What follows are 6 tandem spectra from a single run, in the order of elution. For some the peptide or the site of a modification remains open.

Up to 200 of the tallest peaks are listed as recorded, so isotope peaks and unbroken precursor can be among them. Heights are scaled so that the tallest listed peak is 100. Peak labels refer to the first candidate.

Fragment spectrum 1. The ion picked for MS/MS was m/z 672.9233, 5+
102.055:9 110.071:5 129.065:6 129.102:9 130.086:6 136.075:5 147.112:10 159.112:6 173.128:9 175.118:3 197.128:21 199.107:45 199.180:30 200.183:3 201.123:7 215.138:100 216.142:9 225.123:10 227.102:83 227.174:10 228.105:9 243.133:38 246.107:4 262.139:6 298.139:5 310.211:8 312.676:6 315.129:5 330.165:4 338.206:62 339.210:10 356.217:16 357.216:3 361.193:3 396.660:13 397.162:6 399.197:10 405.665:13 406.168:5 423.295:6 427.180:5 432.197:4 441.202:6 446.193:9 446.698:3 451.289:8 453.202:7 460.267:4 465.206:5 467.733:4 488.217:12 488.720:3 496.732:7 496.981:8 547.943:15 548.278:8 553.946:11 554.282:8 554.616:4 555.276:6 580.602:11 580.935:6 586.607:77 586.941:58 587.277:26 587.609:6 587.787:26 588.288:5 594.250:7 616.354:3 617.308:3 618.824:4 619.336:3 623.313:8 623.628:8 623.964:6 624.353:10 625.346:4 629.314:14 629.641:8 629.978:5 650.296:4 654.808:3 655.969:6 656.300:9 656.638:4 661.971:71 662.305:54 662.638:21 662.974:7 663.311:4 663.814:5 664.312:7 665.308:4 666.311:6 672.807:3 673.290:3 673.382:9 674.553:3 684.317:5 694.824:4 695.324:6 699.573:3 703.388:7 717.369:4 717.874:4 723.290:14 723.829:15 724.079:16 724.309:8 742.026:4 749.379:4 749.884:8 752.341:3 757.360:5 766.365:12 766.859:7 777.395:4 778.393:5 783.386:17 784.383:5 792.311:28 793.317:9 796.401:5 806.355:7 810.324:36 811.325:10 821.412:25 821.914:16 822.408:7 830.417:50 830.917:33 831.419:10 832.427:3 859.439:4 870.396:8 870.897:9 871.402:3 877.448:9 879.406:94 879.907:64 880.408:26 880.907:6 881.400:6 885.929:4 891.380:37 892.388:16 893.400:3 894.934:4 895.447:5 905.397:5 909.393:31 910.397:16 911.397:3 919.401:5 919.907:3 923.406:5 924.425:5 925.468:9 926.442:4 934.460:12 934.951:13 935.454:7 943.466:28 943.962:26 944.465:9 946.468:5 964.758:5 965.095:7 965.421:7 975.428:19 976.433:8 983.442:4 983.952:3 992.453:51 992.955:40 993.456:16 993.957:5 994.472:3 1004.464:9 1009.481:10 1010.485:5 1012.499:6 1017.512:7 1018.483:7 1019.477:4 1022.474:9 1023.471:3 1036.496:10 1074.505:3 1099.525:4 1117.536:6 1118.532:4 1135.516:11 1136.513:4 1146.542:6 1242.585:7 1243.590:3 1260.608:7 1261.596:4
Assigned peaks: y1 = 147.112; y2 = 262.139; y3 = 399.197; y5++ = 312.676; y8 = 975.428; y8++ = 488.217; y13++ = 766.365; y15++ = 879.406; y15+++ = 586.607; y17++ = 992.453; y17+++ = 661.971; y25+++ = 964.758; b2 = 243.133; b3 = 356.217; y1-H2O = 129.102; y1-NH3 = 130.086; y8-H3PO4 = 877.448; y13-H3PO4++ = 717.369; y13-H2O++ = 757.360; y15-H3PO4++ = 830.417; y15-H2O++ = 870.396; y16-H3PO4++ = 894.934; y17-H3PO4++ = 943.466; y17-H2O++ = 983.442; b2-H2O = 225.123; b3-H2O = 338.206; b4-H2O = 451.289; b11-H2O = 1260.608; a1 = 102.055; a2 = 215.138; internal VP = 197.128; internal PT = 199.107; internal IL-CO = 199.180; internal PE = 227.102; internal IL = 227.174; internal PEA = 298.139; internal EPEA = 427.180; internal PTHE = 465.206; internal PEAEK = 555.276; internal PTHEE = 594.250; internal PEAEKE = 684.317; internal PTHEEE = 723.290; immonium H = 110.071; internal IL-CO iso1 = 200.183; a2 iso1 = 216.142; internal PE iso1 = 228.105; b3-H2O iso1 = 339.210; y8++ iso1 = 488.720; y15+++ iso1 = 586.941; y15+++ iso2 = 587.277; y15+++ iso3 = 587.609; y17+++ iso1 = 662.305; y17+++ iso2 = 662.638; y17+++ iso3 = 662.974; y13-H3PO4++ iso1 = 717.874; y15-H3PO4++ iso1 = 830.917; y15-H3PO4++ iso2 = 831.419; y15-H2O++ iso1 = 870.897; y15-H2O++ iso2 = 871.402; y15++ iso1 = 879.907; y15++ iso2 = 880.408; y15++ iso3 = 880.907; y17-H3PO4++ iso1 = 943.962; y17-H3PO4++ iso2 = 944.465; y25+++ iso1 = 965.095; y25+++ iso2 = 965.421; y8 iso1 = 976.433; y17-H2O++ iso1 = 983.952; y17++ iso1 = 992.955; y17++ iso2 = 993.456; y17++ iso3 = 993.957
Leading candidate: EILLPTHEEESVPEPEAEKEVPSS(ph)PKHDK
Match probability: 75%
Alternative assignments: EILLPTHEEESVPEPEAEKEVPS(ph)SPKHDK, 15%
The site of the modification is ambiguous.

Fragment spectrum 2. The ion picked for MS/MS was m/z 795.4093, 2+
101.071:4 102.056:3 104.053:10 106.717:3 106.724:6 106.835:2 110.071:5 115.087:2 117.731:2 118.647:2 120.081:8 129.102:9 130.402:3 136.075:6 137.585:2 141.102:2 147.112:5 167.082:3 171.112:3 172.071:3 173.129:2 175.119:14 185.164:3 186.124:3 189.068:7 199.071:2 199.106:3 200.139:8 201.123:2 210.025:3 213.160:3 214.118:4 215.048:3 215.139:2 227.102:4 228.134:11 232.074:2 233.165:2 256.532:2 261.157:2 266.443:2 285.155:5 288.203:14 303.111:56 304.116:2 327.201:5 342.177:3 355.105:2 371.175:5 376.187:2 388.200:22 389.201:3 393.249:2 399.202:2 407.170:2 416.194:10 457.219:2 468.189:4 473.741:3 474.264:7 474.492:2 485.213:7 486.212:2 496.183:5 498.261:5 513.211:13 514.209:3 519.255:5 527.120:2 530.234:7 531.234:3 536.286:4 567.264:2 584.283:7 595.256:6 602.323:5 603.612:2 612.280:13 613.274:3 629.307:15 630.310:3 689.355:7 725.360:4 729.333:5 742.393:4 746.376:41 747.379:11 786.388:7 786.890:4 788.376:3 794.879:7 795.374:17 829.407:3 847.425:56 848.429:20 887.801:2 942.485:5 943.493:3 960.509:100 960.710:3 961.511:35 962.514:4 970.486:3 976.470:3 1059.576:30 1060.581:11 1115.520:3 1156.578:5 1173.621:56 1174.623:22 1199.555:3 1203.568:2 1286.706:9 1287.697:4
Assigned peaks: y1 = 175.119; y2 = 288.203; y4 = 474.264; y5 = 602.323; y6 = 689.355; y7 = 746.376; y8 = 847.425; y9 = 960.509; y10 = 1059.576; y11 = 1173.621; y12 = 1286.706; b2 = 189.068; b3 = 303.111; b4 = 416.194; b5 = 530.234; b6 = 629.307; b7 = 742.393; y8-H2O = 829.407; y11-NH3 = 1156.578; b5-NH3 = 513.211; b6-NH3 = 612.280; b7-NH3 = 725.360; a4 = 388.200; precursor-NH3++ = 786.388; internal GN = 172.071; internal VL-CO = 185.164; internal NV-CO = 186.124; internal NI-CO = 200.139; internal VL = 213.160; internal NV = 214.118; internal LT = 215.139; internal NI = 228.134; internal GNI = 285.155; internal INV = 327.201; internal NIN = 342.177; immonium Q = 101.071; immonium E = 102.056; immonium M = 104.053; b3 iso1 = 304.116; a4 iso1 = 389.201; b5-NH3 iso1 = 514.209; b5 iso1 = 531.234; b6 iso1 = 630.310; y7 iso1 = 747.379; precursor-NH3++ iso1 = 786.890; y8 iso1 = 848.429; y9 iso1 = 961.511; y9 iso2 = 962.514; y10 iso1 = 1060.581; y11 iso1 = 1174.623
Leading candidate: MGNINVLTGSQGEIR at M+1
Match probability: 99%
Alternative assignments: none

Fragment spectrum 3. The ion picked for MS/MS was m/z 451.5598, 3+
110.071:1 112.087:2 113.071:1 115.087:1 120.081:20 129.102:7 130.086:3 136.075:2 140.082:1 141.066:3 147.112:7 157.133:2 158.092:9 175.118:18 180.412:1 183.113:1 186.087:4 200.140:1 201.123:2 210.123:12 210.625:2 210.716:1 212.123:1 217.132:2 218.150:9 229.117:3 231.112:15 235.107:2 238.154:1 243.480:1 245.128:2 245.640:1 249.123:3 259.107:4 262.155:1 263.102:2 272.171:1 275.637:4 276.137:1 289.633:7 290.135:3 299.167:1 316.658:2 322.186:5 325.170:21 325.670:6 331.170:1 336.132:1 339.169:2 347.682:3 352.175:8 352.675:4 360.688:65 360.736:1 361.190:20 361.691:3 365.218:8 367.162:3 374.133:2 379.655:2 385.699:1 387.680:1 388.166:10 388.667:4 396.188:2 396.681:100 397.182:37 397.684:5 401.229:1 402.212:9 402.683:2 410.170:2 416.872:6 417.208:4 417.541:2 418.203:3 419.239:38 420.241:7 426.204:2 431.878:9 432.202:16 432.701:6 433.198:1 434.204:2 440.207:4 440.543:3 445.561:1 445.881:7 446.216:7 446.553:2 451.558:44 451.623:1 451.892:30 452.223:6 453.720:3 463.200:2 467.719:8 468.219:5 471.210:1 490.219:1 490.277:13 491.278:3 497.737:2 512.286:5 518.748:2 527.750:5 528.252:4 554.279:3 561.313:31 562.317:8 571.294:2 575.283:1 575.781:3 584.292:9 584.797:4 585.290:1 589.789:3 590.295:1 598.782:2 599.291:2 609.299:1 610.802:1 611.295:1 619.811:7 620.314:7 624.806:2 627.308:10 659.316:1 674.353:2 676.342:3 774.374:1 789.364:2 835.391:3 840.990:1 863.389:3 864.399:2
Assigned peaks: y1 = 175.118; y2 = 322.186; y3 = 419.239; y3++ = 210.123; y4 = 490.277; y4++ = 245.640; y5 = 561.313; y8++ = 471.210; y9++ = 527.750; y10++ = 584.292; y11++ = 619.811; b2 = 186.087; b3 = 299.167; b8 = 863.389; y3-H2O = 401.229; y3-NH3 = 402.212; y9-H2O++ = 518.748; y10-H2O++ = 575.283; y10-NH3++ = 575.781; y11-H2O++ = 610.802; y11-NH3++ = 611.295; a2 = 158.092; a8 = 835.391; precursor-NH3+++ = 445.881; precursor+++ = 451.558; immonium R-NH3 = 112.087; immonium F = 120.081; y3++ iso1 = 210.625; y3 iso1 = 420.241; precursor-NH3+++ iso1 = 446.216; precursor-NH3+++ iso2 = 446.553; precursor+++ iso1 = 451.892; precursor+++ iso2 = 452.223; y4 iso1 = 491.278; y9++ iso1 = 528.252; y5 iso1 = 562.317; y10++ iso1 = 584.797; y11++ iso1 = 620.314; b8 iso1 = 864.399
Leading candidate: NAIIQVDAAPFR plus a calcium ion in place of two protons (+37.947 Da), site not determined
Match probability: 90%
Alternative assignments: none

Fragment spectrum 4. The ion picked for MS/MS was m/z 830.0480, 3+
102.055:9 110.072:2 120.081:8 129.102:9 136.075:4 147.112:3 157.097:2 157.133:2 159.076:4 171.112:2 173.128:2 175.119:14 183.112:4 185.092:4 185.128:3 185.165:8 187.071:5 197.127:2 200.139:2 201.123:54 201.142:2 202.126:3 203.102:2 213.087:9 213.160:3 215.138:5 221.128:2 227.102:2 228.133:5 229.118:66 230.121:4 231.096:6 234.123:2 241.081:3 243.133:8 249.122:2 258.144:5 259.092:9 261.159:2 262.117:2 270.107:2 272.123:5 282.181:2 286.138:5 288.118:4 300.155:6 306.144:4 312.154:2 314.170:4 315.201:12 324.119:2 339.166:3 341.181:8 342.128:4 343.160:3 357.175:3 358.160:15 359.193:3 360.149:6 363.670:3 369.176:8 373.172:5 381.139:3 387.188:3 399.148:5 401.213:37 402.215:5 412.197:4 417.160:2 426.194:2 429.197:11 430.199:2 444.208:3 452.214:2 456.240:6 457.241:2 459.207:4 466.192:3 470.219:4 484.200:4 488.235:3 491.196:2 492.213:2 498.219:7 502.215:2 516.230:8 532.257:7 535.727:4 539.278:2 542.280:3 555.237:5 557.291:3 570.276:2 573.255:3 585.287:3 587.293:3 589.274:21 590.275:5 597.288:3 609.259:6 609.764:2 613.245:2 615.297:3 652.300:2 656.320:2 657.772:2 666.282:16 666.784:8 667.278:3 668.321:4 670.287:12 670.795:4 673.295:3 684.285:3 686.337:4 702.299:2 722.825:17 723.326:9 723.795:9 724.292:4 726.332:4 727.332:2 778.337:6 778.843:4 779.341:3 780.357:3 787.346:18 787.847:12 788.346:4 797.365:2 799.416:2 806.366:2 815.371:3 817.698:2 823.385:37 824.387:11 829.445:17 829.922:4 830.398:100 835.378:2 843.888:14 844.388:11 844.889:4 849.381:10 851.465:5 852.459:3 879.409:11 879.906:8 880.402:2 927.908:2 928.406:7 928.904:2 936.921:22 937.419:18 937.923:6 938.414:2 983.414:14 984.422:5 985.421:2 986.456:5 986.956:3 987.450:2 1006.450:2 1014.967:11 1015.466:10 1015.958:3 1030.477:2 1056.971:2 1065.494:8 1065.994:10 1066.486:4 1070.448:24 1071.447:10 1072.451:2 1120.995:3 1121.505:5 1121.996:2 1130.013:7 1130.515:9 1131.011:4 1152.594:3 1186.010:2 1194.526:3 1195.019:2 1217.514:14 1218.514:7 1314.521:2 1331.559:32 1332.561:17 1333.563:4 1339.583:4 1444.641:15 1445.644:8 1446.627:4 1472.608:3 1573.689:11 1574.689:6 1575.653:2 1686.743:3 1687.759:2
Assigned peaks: y1 = 175.119; y3 = 401.213; y4 = 532.257; y5 = 589.274; y6 = 726.332; y6++ = 363.670; y7 = 823.385; y7++ = 412.197; y8 = 983.414; y8++ = 492.213; y9 = 1070.448; y9++ = 535.727; y10 = 1217.514; y10++ = 609.259; y11 = 1331.559; y11++ = 666.282; y12 = 1444.641; y12++ = 722.825; y13 = 1573.689; y13++ = 787.346; y14++ = 843.888; y15++ = 879.409; y16++ = 936.921; y17++ = 986.456; y18++ = 1014.967; y19++ = 1065.494; y20++ = 1130.013; y21++ = 1194.526; b2 = 229.118; b3 = 358.160; b4 = 459.207; b5 = 516.230; b6 = 615.297; y5-H2O++ = 286.138; y7-NH3 = 806.366; y11-NH3 = 1314.521; y11-NH3++ = 657.772; y13-H2O++ = 778.337; y14-NH3++ = 835.378; y16-H2O++ = 927.908; y16-NH3++ = 928.406; y18-NH3++ = 1006.450; y19-NH3++ = 1056.971; y20-H2O++ = 1120.995; y20-NH3++ = 1121.505; y21-NH3++ = 1186.010; b5-H2O = 498.219; b6-H2O = 597.288; a2 = 201.123; a5 = 488.235; internal GV-CO = 129.102; internal GV = 157.097; internal AL-CO = 157.133; internal TG = 159.076; internal AL = 185.128; internal DA = 187.071; internal IN-CO = 200.139; internal ET-CO = 203.102; internal ET-H2O = 213.087; internal LE-CO = 215.138; internal PE = 227.102; internal IN = 228.133; internal ET = 231.096; internal NF-CO = 234.123; internal EE-H2O = 241.081; internal LE = 243.133; internal TGV = 258.144; internal EE = 259.092; internal NF = 262.117; internal ETG-H2O = 270.107; internal GVD = 272.123; internal ETG = 288.118; internal DAL = 300.155; internal ALE = 314.170; internal EIN-H2O = 339.166; internal GVDA = 343.160; internal EIN = 357.175; internal TGVD = 373.172; internal ETGV = 387.188; internal EETG = 417.160; internal DALE = 429.197; immonium E = 102.055; immonium H = 110.072; immonium F = 120.081; a2 iso1 = 202.126; b2 iso1 = 230.121; y3 iso1 = 402.215; internal DALE iso1 = 430.199; y5 iso1 = 590.275; y10++ iso1 = 609.764; y11++ iso1 = 666.784; y12++ iso1 = 723.326; y6 iso1 = 727.332; y13-H2O++ iso1 = 778.843; y13-H2O++ iso2 = 779.341; y13++ iso1 = 787.847; y13++ iso2 = 788.346; y7 iso1 = 824.387; y14++ iso1 = 844.388; y14++ iso2 = 844.889; y15++ iso1 = 879.906; y15++ iso2 = 880.402; y16-NH3++ iso1 = 928.904; y16++ iso1 = 937.419; y16++ iso2 = 937.923; y8 iso1 = 984.422; y8 iso2 = 985.421; y17++ iso1 = 986.956; y17++ iso2 = 987.450; y18++ iso1 = 1015.466; y19++ iso1 = 1065.994; y9 iso1 = 1071.447; y9 iso2 = 1072.451; y20++ iso1 = 1130.515; y20++ iso2 = 1131.011; y21++ iso1 = 1195.019; y10 iso1 = 1218.514; y11 iso1 = 1332.561; y11 iso2 = 1333.563; y12 iso1 = 1445.644; y13 iso1 = 1574.689
Leading candidate: VEETGVDALEINFSC(cam)PHGMPER at M+1
Match probability: 99%
Alternative assignments: none

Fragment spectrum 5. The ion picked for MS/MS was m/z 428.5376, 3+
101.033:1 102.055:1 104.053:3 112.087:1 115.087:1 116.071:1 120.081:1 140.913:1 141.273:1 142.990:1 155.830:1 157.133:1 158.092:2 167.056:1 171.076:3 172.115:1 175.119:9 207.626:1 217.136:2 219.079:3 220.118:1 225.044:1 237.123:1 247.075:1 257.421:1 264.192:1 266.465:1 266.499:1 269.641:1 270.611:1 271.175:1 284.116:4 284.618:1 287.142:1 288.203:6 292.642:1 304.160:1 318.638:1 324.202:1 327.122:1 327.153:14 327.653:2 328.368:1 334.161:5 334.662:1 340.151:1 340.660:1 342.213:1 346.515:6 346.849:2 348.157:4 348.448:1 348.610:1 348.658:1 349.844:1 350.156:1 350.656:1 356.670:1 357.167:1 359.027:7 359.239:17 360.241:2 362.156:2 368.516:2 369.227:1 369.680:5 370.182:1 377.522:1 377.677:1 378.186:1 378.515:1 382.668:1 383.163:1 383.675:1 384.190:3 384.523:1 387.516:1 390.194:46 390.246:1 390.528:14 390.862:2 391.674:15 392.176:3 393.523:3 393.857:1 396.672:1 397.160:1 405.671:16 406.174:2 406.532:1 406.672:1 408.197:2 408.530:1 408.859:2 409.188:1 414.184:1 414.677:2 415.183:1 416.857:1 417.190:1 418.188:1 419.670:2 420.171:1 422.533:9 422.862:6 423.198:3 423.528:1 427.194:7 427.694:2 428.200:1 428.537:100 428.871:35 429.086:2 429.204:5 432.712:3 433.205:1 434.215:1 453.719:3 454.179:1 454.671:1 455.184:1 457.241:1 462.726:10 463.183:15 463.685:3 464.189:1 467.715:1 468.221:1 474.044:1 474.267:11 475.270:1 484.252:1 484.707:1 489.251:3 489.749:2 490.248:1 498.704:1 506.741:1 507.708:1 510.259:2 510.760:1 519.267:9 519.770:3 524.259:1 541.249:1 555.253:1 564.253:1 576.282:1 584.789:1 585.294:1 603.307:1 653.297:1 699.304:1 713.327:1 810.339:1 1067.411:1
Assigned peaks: y1 = 175.119; y2 = 288.203; y3 = 359.239; y4 = 474.267; y6++ = 377.677; y7++ = 434.215; y8++ = 462.726; y9++ = 519.267; y9+++ = 346.515; y10++ = 584.789; y10+++ = 390.194; b2 = 247.075; b7 = 810.339; y1-NH3 = 158.092; y2-NH3 = 271.175; y3-NH3 = 342.213; y4-NH3 = 457.241; y8-H2O++ = 453.719; y9-H2O++ = 510.259; a2 = 219.079; precursor-H2O+++ = 422.533; precursor-NH3+++ = 422.862; precursor+++ = 428.537; immonium M = 104.053; immonium R-NH3 = 112.087; y9+++ iso1 = 346.849; y3 iso1 = 360.241; y10+++ iso1 = 390.528; y10+++ iso2 = 390.862; precursor-NH3+++ iso1 = 423.198; precursor-NH3+++ iso2 = 423.528; precursor+++ iso1 = 428.871; precursor+++ iso2 = 429.204; y4 iso1 = 475.270; y9-H2O++ iso1 = 510.760; y9++ iso1 = 519.770; y10++ iso1 = 585.294
Leading candidate: DMIGILEDAIR plus a calcium ion in place of two protons (+37.947 Da), site not determined
Match probability: 90%
Alternative assignments: none

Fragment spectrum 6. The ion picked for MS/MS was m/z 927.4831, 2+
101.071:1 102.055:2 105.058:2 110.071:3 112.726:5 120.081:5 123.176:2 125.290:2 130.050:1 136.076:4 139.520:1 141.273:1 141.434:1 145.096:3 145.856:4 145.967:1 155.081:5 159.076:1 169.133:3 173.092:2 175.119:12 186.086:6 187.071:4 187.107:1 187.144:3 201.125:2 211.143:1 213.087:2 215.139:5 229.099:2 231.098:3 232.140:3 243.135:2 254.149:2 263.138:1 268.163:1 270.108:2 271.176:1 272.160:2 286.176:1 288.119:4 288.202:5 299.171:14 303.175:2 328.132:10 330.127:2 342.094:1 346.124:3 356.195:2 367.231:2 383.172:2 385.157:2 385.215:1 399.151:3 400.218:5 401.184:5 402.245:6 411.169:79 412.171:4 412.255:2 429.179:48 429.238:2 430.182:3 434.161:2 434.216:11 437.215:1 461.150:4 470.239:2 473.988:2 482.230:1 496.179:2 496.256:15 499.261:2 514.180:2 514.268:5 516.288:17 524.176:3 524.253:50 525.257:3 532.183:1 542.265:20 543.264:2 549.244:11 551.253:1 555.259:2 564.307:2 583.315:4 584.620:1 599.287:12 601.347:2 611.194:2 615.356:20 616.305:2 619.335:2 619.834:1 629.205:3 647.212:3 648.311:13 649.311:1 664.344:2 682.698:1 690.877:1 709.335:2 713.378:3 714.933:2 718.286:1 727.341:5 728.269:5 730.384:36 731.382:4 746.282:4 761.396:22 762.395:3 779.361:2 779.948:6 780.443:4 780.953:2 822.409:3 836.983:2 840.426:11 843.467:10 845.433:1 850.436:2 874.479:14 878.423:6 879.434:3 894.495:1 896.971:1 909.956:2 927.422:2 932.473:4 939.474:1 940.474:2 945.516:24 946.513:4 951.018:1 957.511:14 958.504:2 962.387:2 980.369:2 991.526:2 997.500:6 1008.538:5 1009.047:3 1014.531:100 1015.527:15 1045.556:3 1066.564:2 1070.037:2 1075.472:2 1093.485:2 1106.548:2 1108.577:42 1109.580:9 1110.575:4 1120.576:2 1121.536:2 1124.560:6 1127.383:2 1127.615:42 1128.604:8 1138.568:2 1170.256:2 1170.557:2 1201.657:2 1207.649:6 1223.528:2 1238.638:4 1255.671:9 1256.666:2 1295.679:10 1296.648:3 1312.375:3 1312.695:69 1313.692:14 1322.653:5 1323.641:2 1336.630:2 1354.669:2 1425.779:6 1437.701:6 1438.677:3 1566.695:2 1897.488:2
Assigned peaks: y1 = 175.119; y2 = 288.202; y3 = 402.245; y4 = 516.288; y5 = 615.356; y6 = 730.384; y7 = 843.467; y8 = 957.511; y9 = 1014.531; y10 = 1127.615; y10++ = 564.307; y11 = 1255.671; y12 = 1312.695; y13 = 1425.779; b3 = 328.132; b4 = 429.179; b5 = 542.265; b6 = 599.287; b7 = 727.341; b8 = 840.426; y2-NH3 = 271.176; y3-NH3 = 385.215; y4-NH3 = 499.261; y8-NH3 = 940.474; y9-NH3 = 997.500; y11-NH3 = 1238.638; y11-H2O++ = 619.335; y12-NH3 = 1295.679; b4-H2O = 411.169; b5-H2O = 524.253; b7-H2O = 709.335; b8-H2O = 822.409; a2 = 229.099; a4 = 401.184; a5 = 514.268; internal AT-CO = 145.096; internal AT-H2O = 155.081; internal AT = 173.092; internal GQ = 186.086; internal TI-CO = 187.144; internal TI = 215.139; internal TIG-H2O = 254.149; internal LAT-H2O = 268.163; internal TIG = 272.160; internal LAT = 286.176; internal IGQ = 299.171; internal GQIG = 356.195; internal TIGQ = 400.218; internal IGQI = 412.255; immonium Q = 101.071; b4-H2O iso1 = 412.171; b4 iso1 = 430.182; b5-H2O iso1 = 525.257; b5 iso1 = 543.264; y11-H2O++ iso1 = 619.834; y6 iso1 = 731.382; y9 iso1 = 1015.527; y11 iso1 = 1256.666; y12 iso1 = 1313.692
Leading candidate: C(pyrocam)LATIGQIGNIDVNNLR
Match probability: 70%
Alternative assignments: none

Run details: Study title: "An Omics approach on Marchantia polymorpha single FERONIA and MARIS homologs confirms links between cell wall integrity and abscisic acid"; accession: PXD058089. The sample material stems from Marchantia polymorpha. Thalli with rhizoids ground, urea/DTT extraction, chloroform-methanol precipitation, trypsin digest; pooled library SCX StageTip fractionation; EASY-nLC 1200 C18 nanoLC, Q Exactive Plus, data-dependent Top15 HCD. Experimental condition: run type: fraction series; material: thallus with rhizoids; pooled conditions: Tak-1, Tak-2, Mpfer-1, Mpmri-1; extract: strong cation exchange fractionation; fraction: SCX fraction 7. The sample was digested using trypsin. The mass spectrometer used was Q Exactive Plus, with HCD as the fragmentation method.